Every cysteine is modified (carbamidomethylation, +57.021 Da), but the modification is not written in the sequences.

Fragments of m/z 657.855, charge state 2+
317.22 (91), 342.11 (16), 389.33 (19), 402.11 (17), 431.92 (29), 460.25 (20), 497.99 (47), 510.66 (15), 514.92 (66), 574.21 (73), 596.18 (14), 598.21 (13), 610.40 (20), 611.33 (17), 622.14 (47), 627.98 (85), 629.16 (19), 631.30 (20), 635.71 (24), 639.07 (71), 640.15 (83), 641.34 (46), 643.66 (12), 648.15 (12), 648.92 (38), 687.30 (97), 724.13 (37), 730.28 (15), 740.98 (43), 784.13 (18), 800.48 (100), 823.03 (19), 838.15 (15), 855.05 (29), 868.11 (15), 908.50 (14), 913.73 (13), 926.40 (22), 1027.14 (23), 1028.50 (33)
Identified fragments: y3+ +TLR (389.33), y4+ +A (460.25), y5+ +N (574.21), y6+ +L (687.30), y7+ +L (800.48), y9+ +DI (1028.50), b4+ (402.11), b6+ +IL (627.98), b9+ +LNA (926.40), b5-NH3+ (497.99), b8-NH3+ (838.15), y9++ or b5+ (514.92), p-H2O++ (648.92), b6+ isotope (629.16)
First choice: DGNDILLNATLR - near certain
PTMs: none
Monoisotopic mass: 1313.6939 Da
Explained intensity: 46%
Bonds covered: 7 of 11
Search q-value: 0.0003
Neutral mass: 1313.695 Da
Residues whose order the peaks leave open: D1-N3, T10-R12

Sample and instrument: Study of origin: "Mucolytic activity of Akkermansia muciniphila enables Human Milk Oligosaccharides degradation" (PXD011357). The sample was prepared from Akkermansia muciniphila ATCC BAA-835. The study asks whether Akkermansia muciniphila can grow on human milk and degrade human milk oligosaccharides using its mucin-degrading enzymes. Label-free proteomics compared cells grown in basal medium with purified mucin (15 h) against cells grown with 10% human milk (48 h), with 4 biological replicates each and each gel lane cut into three slices. Sample details: strain: Muc T (ATCC BAA-835); material: cells; genotype: wild type; medium: basal medium with 0.5% purified mucin; time: 15 h. Peptides were produced with trypsin as the protease. Instrument: LTQ Orbitrap (fragmentation by CID). Fragment m/z values are accurate only to about 0.5.